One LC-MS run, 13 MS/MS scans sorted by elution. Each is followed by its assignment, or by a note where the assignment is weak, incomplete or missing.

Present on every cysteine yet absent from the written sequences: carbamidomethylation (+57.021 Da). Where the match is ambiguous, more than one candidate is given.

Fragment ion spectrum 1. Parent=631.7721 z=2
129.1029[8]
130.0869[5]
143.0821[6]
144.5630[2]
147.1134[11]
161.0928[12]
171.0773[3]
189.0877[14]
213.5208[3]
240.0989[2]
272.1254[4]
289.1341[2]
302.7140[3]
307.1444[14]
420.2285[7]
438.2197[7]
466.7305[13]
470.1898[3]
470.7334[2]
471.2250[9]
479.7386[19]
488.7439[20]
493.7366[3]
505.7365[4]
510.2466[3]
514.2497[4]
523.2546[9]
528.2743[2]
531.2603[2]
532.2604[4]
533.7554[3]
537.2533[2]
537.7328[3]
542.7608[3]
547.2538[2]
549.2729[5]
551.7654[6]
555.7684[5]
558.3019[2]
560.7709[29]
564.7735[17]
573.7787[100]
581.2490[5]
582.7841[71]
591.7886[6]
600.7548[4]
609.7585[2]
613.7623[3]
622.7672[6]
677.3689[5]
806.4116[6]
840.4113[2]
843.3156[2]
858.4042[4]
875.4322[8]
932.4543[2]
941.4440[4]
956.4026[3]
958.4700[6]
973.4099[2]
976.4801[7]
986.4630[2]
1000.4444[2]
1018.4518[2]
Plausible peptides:
1. TSTS(ph)EKELCK (prob. 99%)
Bond coverage: 9 of 9
Species: Homo sapiens
Annotation: parent-H3PO4++ 582.7841, y8-H3PO4++ 488.7439, b2 189.0877, y2 307.1444, a2 161.0928, y1 147.1134, y7-H3PO4 875.4322, y1-H2O 129.1029, y3 420.2285, y7-H3PO4++ 438.2197, y8-H3PO4 976.4801, y6 806.4116, parent-H2O++ 622.7672, y9++ 581.2490, y4 549.2729, y1-NH3 130.0869, y5 677.3689, y9-H3PO4++ 532.2604, b3-H2O 272.1254, b8 956.4026, y8++ 537.7328, b2-H2O 171.0773, b8-NH3++ 470.1898, b9-H3PO4 1018.4518, y7 973.4099, b7 843.3156, y4-H2O 531.2603, y2-H2O 289.1341

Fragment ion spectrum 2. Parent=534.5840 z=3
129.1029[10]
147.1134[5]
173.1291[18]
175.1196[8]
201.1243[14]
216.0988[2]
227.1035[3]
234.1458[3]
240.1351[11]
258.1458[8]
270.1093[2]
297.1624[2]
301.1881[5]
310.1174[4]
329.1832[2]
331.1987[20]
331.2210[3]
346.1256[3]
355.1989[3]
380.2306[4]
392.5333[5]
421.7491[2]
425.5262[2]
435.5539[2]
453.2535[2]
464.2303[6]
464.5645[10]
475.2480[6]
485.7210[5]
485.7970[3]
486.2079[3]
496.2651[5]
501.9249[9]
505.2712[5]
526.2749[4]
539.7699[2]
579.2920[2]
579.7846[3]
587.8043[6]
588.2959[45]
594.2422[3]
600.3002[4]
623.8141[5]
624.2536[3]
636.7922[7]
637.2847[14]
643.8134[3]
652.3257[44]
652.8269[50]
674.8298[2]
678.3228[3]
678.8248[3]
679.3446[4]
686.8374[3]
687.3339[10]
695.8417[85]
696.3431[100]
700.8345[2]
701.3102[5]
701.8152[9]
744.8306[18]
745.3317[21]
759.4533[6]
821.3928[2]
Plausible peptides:
1. ISGAPEKYES(ph)ERR (prob. 99%)
Bond coverage: 6 of 12
Species: Homo sapiens
Annotation: y12-H3PO4++ M+1 696.3431, y12-H3PO4++ 695.8417, y11-H3PO4++ M+1 652.8269, y9-H3PO4++ 588.2959, y11-H3PO4++ 652.3257, y12++ M+1 745.3317, a2 173.1291, y12++ 744.8306, y9++ 637.2847, b2 201.1243, b3-H2O 240.1351, parent-H3PO4+++ 501.9249, y11++ M+1 701.8152, y1 175.1196, b3 258.1458, y7-H3PO4++ 475.2480, a4 301.1881, y11++ 701.3102, y10-H3PO4++ 623.8141, y2 331.2210, int(PE) 227.1035, int(PEK) 355.1989, b4 329.1832, int(SGA) 216.0988, y8-H3PO4++ 539.7699, y6-H3PO4 821.3928

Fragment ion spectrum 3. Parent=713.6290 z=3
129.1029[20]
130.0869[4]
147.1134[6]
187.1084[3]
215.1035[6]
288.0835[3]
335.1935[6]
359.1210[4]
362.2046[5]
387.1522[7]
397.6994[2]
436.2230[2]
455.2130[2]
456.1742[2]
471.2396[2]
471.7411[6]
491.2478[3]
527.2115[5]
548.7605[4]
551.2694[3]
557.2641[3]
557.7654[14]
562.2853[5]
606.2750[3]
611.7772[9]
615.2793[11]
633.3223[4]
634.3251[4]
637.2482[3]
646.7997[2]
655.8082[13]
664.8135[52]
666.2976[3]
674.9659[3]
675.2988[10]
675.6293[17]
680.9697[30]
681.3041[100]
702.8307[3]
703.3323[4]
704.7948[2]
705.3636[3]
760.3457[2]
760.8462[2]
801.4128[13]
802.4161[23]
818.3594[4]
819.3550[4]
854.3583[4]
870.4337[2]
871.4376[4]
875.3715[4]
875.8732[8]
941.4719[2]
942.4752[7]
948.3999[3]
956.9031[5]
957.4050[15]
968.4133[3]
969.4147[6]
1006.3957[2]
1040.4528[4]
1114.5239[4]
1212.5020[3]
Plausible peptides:
1. KYDDDIS(ph)PSEDKDTDSTK (prob. 99%)
Bond coverage: 8 of 17
Species: Homo sapiens
Annotation: parent-H3PO4+++ 680.9697, y1-H2O 129.1029, y11++ 611.7772, y16-H3PO4++ M+1 875.8732, y3 335.1935, y1 147.1134, y17-H3PO4++ 956.9031, y16-H3PO4++ 875.3715, b7-H3PO4 819.3550, y13-H3PO4++ M+1 703.3323, y1-NH3 130.0869, y6 666.2976, y5 551.2694, y13-H3PO4++ 702.8307, b5 637.2482, y8++ 455.2130, y14-H3PO4++ M+1 760.8462, y14-H3PO4++ 760.3457, y7++ 397.6994

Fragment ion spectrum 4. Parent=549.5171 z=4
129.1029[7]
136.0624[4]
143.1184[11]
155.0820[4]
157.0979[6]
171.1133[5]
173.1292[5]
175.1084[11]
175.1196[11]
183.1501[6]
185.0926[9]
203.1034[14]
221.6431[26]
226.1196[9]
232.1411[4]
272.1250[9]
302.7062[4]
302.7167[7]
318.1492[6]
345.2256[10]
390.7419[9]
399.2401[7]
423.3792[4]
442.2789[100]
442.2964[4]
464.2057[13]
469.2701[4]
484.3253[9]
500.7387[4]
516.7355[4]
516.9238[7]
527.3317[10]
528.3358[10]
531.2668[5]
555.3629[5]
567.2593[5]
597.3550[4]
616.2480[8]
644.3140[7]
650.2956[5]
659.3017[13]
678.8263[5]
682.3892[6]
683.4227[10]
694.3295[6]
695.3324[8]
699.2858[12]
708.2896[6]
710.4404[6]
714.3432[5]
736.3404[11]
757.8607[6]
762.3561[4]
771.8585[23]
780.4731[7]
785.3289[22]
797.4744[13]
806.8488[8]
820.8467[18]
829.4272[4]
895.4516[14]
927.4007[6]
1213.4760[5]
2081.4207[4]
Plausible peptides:
1. DAS(ph)PGRGSHGQTPSPGALPLGR (prob. 70%)
2. DASPGRGS(ph)HGQTPSPGALPLGR (prob. 20%)
The peaks do not settle the modification site.
Species: Homo sapiens
Annotation under the best match: y4 442.2789, y4++ 221.6431, b17-H3PO4++ 771.8585, b16++ 785.3289, b17++ 820.8467, b14-H3PO4++ 659.3017, b14-H2O++ 699.2858, b16-H3PO4++ 736.3404, y1 175.1196, int(LG-CO) 143.1184, y7 683.4227, y3 345.2256, int(PGA) 226.1196, y8++ 390.7419, int(PS) 185.0926, b12++ 616.2480, y8 780.4731, b14++ 708.2896, int(PS-CO) 157.0979, y5 555.3629, int(LG) 171.1133, b12-H3PO4++ 567.2593, b12-H2O 1213.4760, y2 232.1411, b11-H3PO4++ 516.7355, int(PG) 155.0820

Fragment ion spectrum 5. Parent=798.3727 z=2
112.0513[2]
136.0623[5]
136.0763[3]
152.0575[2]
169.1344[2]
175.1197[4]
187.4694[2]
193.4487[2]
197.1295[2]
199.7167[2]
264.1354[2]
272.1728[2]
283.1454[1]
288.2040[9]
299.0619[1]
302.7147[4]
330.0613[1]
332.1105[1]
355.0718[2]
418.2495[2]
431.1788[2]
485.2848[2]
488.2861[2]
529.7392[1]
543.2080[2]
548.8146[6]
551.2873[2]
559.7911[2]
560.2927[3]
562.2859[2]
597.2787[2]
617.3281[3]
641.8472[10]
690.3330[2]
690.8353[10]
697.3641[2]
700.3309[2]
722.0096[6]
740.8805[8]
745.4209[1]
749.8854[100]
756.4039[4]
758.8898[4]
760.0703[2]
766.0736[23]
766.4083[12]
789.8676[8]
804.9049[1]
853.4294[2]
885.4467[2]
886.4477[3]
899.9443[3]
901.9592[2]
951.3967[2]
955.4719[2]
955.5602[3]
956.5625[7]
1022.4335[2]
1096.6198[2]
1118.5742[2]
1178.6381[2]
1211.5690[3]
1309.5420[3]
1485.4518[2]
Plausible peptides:
1. TDGEAS(ph)PLKEAEIR (prob. 85%)
2. T(ph)DGEASPLKEAEIR (prob. 5%)
The peaks do not settle the modification site.
Bond coverage: 7 of 13
Species: Homo sapiens
Annotation under the best match: y2 288.2040, y1 175.1197, y5 617.3281, y8 955.5602, y4 488.2861, b6-H3PO4 543.2080, y12++ 690.3330, y6 745.4209

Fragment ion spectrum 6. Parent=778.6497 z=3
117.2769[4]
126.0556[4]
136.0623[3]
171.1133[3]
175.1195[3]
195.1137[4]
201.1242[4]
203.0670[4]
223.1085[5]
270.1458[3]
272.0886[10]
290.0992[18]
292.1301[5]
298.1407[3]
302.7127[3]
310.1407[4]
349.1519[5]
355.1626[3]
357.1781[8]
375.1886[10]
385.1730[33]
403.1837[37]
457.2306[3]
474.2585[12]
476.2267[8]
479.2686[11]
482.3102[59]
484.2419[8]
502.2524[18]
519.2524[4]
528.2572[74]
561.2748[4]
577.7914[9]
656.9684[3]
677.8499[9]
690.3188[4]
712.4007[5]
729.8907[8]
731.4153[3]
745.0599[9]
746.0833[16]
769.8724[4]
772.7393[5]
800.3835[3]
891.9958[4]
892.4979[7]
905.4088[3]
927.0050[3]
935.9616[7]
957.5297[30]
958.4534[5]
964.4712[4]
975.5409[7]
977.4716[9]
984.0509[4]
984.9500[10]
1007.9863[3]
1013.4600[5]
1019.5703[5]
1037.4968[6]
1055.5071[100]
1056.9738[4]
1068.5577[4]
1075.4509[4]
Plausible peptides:
1. SLDGLSEACGGAGSS(ph)GSAESGAGGGR (prob. 25%)
2. SLDGLSEACGGAGS(ph)SGSAESGAGGGR (prob. 15%)
3. SLDGLSEACGGAGSSGS(ph)AESGAGGGR (prob. 5%)
4. SLDGLS(ph)EACGGAGSSGSAESGAGGGR (prob. 5%)
The peaks do not settle the modification site.
Annotation under the best match: b2 201.1242, y7 561.2748, y8 690.3188, y1 175.1195, y11 905.4088, b3-H2O 298.1407, b4-H2O 355.1626

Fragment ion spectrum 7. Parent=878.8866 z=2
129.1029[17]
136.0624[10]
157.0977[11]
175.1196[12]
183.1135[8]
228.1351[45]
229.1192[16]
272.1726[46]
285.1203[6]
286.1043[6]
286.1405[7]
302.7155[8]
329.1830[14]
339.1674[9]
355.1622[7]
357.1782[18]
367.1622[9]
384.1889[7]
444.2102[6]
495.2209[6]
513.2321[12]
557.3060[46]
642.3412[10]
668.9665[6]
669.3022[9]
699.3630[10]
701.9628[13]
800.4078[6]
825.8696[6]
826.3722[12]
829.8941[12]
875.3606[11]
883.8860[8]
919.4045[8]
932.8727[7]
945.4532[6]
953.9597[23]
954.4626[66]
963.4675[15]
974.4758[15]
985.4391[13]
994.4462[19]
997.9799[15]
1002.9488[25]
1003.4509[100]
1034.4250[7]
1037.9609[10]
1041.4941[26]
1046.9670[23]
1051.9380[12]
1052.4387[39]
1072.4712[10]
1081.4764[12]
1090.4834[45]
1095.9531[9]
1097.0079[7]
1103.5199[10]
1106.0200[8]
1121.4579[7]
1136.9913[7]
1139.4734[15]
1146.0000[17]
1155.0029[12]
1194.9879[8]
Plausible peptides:
1. ASQS(ph)SLESSTGPPCIR (prob. 45%)
2. ASQSS(ph)LESSTGPPCIR (prob. 35%)
3. AS(ph)QSSLESSTGPPCIR (prob. 5%)
The peaks do not settle the modification site.
Species: Homo sapiens
Annotation under the best match: y9 974.4758, parent-H3PO4++ 829.8941, y1 175.1196, y5 642.3412, y6 699.3630, y10 1103.5199, y7 800.4078

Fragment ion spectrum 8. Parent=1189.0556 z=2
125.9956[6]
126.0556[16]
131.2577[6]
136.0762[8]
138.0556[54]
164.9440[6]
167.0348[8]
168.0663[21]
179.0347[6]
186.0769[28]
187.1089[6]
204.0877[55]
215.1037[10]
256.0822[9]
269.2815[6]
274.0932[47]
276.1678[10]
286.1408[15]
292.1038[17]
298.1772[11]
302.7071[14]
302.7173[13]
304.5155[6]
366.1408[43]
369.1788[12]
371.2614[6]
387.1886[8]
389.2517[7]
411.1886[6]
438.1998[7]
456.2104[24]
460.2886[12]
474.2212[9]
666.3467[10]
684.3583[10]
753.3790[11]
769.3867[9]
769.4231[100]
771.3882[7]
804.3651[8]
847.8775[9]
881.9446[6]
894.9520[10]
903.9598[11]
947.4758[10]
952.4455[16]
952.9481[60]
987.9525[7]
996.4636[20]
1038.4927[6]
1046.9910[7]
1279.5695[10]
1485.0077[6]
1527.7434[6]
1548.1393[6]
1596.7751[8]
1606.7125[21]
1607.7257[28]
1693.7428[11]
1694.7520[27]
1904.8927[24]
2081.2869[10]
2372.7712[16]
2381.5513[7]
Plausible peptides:
1. DVATSPISPTENNTT(ph)PPDALTR (prob. 80%)
2. DVATSPISPTENNT(ph)TPPDALTR (prob. 20%)
The peaks do not settle the modification site.
Species: Homo sapiens
Annotation under the best match: y7 769.4231, y14 M+1 1607.7257, b5-H2O 456.2104, y14 1606.7125, y17++ 952.4455, b3 286.1408, b4-H2O 369.1788, y4 460.2886, y15 1693.7428, b8-H2O 753.3790, int(SPI) 298.1772, y11 1279.5695, b7-H2O 666.3467, b2 215.1037, y2 276.1678, b7 684.3583, b5 474.2212, b4 387.1886, y3 389.2517, b8 771.3882, a2 187.1089

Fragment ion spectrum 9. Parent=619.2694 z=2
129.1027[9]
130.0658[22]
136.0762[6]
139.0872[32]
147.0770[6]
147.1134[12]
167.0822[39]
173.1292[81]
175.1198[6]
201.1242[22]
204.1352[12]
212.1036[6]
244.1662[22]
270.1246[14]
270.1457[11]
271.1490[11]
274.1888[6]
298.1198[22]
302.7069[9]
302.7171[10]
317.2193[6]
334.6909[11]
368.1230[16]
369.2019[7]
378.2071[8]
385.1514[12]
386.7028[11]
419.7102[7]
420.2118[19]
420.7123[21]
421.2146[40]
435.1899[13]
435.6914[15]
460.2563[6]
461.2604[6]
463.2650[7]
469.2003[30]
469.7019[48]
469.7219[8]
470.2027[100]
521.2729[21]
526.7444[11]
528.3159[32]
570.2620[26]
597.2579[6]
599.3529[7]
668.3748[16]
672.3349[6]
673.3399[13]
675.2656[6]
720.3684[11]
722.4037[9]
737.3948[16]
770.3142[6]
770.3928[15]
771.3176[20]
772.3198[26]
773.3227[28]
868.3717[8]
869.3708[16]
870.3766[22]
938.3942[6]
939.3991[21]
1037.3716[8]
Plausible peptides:
1. (pyro)-QWSSS(ph)APNLGK (prob. 90%)
2. (pyro)-QWSS(ph)SAPNLGK (prob. 5%)
The peaks do not settle the modification site.
Bond coverage: 7 of 10
Species: Homo sapiens
Annotation under the best match: y5 528.3159, b2 298.1198, b3-NH3 368.1230, y7-H3PO4 668.3748, a2 270.1246, b3 385.1514, y2 204.1352, y1 147.1134, y7-H3PO4++ 334.6909, y1-H2O 129.1027, y8-H3PO4++ 378.2071, y6 599.3529, y3 317.2193

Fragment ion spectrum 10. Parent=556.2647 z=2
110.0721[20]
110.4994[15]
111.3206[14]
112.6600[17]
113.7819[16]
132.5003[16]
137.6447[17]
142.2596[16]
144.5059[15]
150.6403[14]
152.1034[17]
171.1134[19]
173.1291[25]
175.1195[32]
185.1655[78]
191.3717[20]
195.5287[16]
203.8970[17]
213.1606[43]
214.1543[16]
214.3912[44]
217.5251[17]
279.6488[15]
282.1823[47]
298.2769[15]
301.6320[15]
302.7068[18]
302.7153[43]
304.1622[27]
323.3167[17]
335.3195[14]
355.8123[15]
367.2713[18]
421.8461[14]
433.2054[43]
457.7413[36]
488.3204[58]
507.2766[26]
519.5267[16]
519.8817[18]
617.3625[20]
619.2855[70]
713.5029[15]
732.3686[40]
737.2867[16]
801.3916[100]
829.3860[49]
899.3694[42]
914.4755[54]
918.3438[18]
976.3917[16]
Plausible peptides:
1. VLS(ph)IWEER (prob. 99%)
Bond coverage: 6 of 7
Species: Homo sapiens
Annotation: y6-H3PO4 801.3916, a2 185.1655, y4 619.2855, y7-H3PO4 914.4755, b3-H3PO4 282.1823, b2 213.1606, y3 433.2054, y6 899.3694, y5 732.3686, y7-H3PO4++ 457.7413, y1 175.1195, y2 304.1622, parent-H3PO4++ 507.2766, y4-NH3++ 301.6320

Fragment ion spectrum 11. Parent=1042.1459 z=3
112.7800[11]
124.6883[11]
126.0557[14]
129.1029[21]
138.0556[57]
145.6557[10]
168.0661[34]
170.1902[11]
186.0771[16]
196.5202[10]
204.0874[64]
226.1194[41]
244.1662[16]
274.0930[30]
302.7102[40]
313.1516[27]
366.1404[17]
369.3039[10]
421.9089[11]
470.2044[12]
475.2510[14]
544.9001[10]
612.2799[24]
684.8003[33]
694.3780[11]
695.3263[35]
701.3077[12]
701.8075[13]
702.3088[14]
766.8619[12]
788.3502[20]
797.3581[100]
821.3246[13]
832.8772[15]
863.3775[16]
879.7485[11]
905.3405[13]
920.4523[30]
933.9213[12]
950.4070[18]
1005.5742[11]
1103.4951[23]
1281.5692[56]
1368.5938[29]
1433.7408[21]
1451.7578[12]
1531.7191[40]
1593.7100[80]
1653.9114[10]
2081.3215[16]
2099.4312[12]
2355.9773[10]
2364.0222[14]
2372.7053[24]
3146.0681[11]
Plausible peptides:
1. KPSLVS(ph)DLPWEGAAPQSPSFSGSEDSGSPK (prob. 50%)
2. KPS(ph)LVSDLPWEGAAPQSPSFSGSEDSGSPK (prob. 40%)
The peaks do not settle the modification site.
Species: Homo sapiens
Annotation under the best match: y16++ 797.3581, y16 1593.7100, y13 1281.5692, int(PQ) 226.1194, b14 1531.7191, b12++ 695.3263, y14++ 684.8003, b8 920.4523, y14 1368.5938, int(PQS) 313.1516, int(PWEGAA) 612.2799, b14-H3PO4 1433.7408, y1-H2O 129.1029, y8-H2O 788.3502, y10 950.4070, y2 244.1662, y9 863.3775, y17++ 832.8772, y5 475.2510, y7-H2O 701.3077, int(PWEG) 470.2044

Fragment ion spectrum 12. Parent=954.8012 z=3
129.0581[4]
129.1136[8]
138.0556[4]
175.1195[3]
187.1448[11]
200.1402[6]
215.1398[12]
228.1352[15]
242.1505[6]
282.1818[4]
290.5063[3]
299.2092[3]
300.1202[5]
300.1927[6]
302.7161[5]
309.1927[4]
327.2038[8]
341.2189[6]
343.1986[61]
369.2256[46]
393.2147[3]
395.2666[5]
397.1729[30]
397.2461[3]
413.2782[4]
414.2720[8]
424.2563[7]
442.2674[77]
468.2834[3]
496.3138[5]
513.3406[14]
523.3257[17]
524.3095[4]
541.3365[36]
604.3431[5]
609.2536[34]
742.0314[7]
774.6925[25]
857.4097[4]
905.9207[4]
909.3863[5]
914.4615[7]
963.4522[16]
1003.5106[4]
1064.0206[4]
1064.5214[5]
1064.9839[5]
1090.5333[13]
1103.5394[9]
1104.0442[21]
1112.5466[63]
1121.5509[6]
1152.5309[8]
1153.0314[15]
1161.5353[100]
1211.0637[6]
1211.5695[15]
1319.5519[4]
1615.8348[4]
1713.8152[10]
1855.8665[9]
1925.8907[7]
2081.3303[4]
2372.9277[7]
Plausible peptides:
1. TLQVVPPSDPDPLLASWHGGTGTS(ph)PPR (prob. 70%)
2. TLQVVPPSDPDPLLASWHGGT(ph)GTSPPR (prob. 10%)
3. TLQVVPPSDPDPLLASWHGGTGT(ph)SPPR (prob. 5%)
The peaks do not settle the modification site.
Species: Homo sapiens
Annotation under the best match: y22++ 1161.5353, b4 442.2674, y22-H3PO4++ 1112.5466, b3 343.1986, y3 369.2256, b5 541.3365, int(PPSDPD) 609.2536, int(PPSD) 397.1729, b5-H2O 523.3257, y18++ 963.4522, y23++ M+1 1211.5695, int(QV) 228.1352, y22-NH3++ 1153.0314, a5 513.3406, b2 215.1398, a2 187.1448, y16 1713.8152, y22-H2O++ 1152.5309, a4 414.2720, R immonium 129.1136, int(QVV) 327.2038, y18-H3PO4++ 914.4615, y18 1925.8907, b4-H2O 424.2563, int(QV-CO) 200.1402, int(LQV) 341.2189, int(LQ) 242.1505, y23++ 1211.0637, int(PLLA) 395.2666, y9 909.3863, y21-H3PO4++ M+1 1064.5214, int(PSD) 300.1202, y12 1319.5519, y17-H2O++ 905.9207, b5-NH3 524.3095, y16-H3PO4 1615.8348, y16++ 857.4097, y21-H3PO4++ 1064.0206, y1 175.1195

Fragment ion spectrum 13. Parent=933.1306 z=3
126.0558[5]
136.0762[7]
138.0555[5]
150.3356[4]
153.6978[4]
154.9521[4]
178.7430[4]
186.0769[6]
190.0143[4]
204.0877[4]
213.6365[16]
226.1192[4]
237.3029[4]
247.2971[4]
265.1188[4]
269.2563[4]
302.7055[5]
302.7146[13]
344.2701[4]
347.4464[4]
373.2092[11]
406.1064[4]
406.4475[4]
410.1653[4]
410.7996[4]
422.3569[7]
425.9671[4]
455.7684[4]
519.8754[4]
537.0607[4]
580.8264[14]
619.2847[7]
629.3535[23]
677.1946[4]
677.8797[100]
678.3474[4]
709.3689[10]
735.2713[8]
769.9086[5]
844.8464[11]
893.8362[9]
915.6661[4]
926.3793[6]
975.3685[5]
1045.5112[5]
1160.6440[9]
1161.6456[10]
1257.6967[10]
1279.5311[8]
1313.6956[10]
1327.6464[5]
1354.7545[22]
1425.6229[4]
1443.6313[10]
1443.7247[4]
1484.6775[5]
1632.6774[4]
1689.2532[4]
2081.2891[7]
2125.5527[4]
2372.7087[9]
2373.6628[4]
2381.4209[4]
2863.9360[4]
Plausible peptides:
1. VAPSPWAPSS(ph)PTGQPPPGAQSSVVIFR (prob. 40%)
2. VAPSPWAPS(ph)SPTGQPPPGAQSSVVIFR (prob. 15%)
The peaks do not settle the modification site.
Annotation under the best match: y13++ 677.8797, y12++ 629.3535, y13 1354.7545, y11++ 580.8264, int(SSVV) 373.2092, y12 1257.6967, b14 1443.6313, b7 709.3689, y11 M+1 1161.6456, y11 1160.6440, b14-H2O 1425.6229, int(PGA) 226.1192

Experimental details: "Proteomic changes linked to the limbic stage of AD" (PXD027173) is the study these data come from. Species of origin: Homo sapiens. Cryostat sections lysed in SDS/DTT, alkylated, ethanol precipitated; lysines chemically acetylated with NAS-d3 for global/acetylome, or Fe(III)-IMAC phosphopeptide enrichment; tryptic digestion; nanoLC C18 on Q Exactive HF-X, top20 or top15 DDA. Sample details: material: brain tissue, perirhinal cortex; clinical group: Alzheimer's disease (Braak stage III-IV); extract: Fe(III)-IMAC phosphopeptide enrichment. The enzyme used for digestion was trypsin. Ion dissociation was performed by HCD.